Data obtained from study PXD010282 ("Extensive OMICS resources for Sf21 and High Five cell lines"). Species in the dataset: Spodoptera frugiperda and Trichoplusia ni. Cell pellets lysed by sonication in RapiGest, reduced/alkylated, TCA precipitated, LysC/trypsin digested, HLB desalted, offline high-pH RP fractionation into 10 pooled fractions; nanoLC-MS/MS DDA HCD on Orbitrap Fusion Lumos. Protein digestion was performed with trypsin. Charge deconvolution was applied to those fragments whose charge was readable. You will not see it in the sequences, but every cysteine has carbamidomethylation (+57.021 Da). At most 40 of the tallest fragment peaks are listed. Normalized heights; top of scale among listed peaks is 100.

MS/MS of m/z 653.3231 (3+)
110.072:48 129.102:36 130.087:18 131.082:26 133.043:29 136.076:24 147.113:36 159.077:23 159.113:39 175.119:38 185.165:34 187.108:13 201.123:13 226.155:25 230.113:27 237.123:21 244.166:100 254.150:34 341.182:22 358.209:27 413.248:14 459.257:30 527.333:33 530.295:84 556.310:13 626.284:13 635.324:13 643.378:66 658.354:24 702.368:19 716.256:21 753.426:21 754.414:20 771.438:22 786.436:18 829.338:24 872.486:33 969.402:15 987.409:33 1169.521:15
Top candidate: GTLCGHNGW[Trp->Kynurenin]VTQIATNPK 0.85
PTMs: oxidation to kynurenine on W9; Formula: C83H132N26O27S; Explained intensity: 69%; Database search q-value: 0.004; Protein: Small ribosomal subunit protein RACK1 (LOC118272196, A0A2H1WAA4); Location: 9-26; Species: Spodoptera frugiperda
Peak annotations: 147.113 y1, 244.166 y2, 358.209 y3, 459.257 y4, 530.295 y5, 643.378 y6, 771.438 y7, 872.486 y8, 159.077 b2, 987.409 b9, 129.102 y1-H2O, 130.087 y1-NH3, 226.155 y2-H2O, 341.182 y3-NH3, 753.426 y7-H2O, 754.414 y7-NH3, 254.150 b3-H2O, 969.402 b9-H2O, 1169.521 b11-H2O, 131.082 a2, 201.123 int(VT), 230.113 int(TQ), 110.072 Imm-H, 133.043 Imm-C(cam)